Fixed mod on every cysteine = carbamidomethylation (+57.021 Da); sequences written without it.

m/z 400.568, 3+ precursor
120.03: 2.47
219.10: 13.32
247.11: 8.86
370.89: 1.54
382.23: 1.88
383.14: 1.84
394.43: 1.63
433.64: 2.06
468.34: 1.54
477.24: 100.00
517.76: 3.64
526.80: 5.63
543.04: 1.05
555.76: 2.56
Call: FVSGLEFVK[Label:13C(6)15N(2)]R[Label:13C(6)15N(4)] (favoured, 80%)
Precursor neutral mass: 1198.682 Da
Fragment assignments: 433.64 = y_7^2+, 477.24 = y_8^2+, 526.80 = y_9^2+, 247.11 = b_2, 517.76 = y_9-18^2+, 219.10 = a_2

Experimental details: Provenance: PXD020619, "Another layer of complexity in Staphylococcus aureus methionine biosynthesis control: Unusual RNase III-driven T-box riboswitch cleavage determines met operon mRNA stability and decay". Species of origin: Staphylococcus aureus subsp. aureus str. Newman. Proteolysis: trypsin. MS2 resolution: low (0.5 m/z tolerance).